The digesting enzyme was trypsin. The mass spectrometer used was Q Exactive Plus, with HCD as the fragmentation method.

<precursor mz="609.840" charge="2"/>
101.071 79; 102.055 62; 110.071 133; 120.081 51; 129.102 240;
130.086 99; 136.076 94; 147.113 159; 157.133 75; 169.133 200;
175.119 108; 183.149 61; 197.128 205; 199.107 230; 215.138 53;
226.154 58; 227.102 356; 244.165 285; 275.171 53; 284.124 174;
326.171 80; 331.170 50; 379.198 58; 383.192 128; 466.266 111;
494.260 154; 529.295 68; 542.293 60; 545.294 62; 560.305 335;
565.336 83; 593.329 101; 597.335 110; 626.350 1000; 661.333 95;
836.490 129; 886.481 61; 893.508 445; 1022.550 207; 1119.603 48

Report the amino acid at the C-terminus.
Residue: lysine (K).

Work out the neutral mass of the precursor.
By the relation M = (m/z − 1.00728) × 2, M is 1217.665 Da.

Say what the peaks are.
147.113 = y1 +K | 244.165 = y2 +P | 529.295 = y5 +PST | 626.350 = y6 +P | 836.490 = y8 +PI | 893.508 = y9 +G | 1022.550 = y10 +E | 1119.603 = y11 +P | 560.305 = y11^2 | 197.128 = b2 +VP | 326.171 = b3 +E | 383.192 = b4 +G | 593.329 = b6 +PI | 129.102 = y1-18 | 130.086 = y1-17 | 226.154 = y2-18 | 169.133 = a2 | 565.336 = a6 | 199.107 = internal TP | 227.102 = internal PE | 284.124 = internal PEG | 494.260 = internal PEGPI | 102.055 = E immonium

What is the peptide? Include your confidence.
VPEGPIPPSTPK (99%)

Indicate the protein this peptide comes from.
Beta-galactosidase (GLB1, P16278), residues 360 to 371.